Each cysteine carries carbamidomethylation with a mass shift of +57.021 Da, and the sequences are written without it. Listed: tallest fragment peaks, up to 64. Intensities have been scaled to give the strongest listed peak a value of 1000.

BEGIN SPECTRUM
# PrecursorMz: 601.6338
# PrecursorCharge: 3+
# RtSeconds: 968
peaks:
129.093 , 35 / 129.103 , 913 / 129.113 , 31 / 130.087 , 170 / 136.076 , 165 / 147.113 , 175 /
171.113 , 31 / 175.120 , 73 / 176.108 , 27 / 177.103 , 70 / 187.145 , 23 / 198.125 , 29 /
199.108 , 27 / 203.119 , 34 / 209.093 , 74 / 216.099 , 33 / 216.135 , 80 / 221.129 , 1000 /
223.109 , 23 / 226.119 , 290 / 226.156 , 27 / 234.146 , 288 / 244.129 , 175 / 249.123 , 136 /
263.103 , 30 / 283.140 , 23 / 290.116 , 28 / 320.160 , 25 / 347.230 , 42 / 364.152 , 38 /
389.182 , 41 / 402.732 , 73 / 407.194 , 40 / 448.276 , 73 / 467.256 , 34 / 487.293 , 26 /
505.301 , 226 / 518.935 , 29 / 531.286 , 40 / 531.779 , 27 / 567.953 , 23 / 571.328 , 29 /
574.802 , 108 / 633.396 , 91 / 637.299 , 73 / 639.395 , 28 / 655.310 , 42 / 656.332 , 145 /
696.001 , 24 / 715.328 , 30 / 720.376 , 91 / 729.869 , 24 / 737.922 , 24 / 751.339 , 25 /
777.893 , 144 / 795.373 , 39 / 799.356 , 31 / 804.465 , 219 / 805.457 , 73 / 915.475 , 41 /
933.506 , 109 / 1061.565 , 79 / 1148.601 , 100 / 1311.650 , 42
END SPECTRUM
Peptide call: TFDKYSGAEGNKGTLSK (99%)
Mods: none
Calculated mass: 1801.8846 Da
Precursor error: -2.8 ppm
Matched intensity: 80%
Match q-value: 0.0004
Protein match: Protein S100-P (LOC106608552, A0A1S3SCC1)
Species: Salmo salar
Neutral mass: 1801.880 Da
Peak annotations: y1-H2O = 129.10, y1-NH3 = 130.09, imm(Y) = 136.08, y1 = 147.11, int SGA = 216.10, y2-H2O = 216.14, a2 = 221.13, y2 = 234.15, int DK = 244.13, b2 = 249.12, int FD = 263.10, y3 = 347.23, b3 = 364.15, y8²⁺ = 402.73, int DKY = 407.19, y4 = 448.28, y9²⁺ = 467.26, y5-H2O = 487.29, y5 = 505.30, y15³⁺ = 518.94, y11²⁺ = 531.29, y16³⁺ = 567.95, y12²⁺ = 574.80, y6 = 633.40, b5-H2O = 637.30, b5 = 655.31, y13²⁺ = 656.33, y14²⁺ = 720.38, y15²⁺ = 777.89, b7 = 799.36, y8 = 804.47, y9 = 933.51, y11 = 1061.57, y12 = 1148.60, y13 = 1311.65

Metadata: Taxonomy: Salmo salar. Experimental condition: material: skin mucus; time: 7 weeks of feeding. Enzymatic digestion was performed using trypsin. Precursors were fragmented using HCD; instrument: Q Exactive.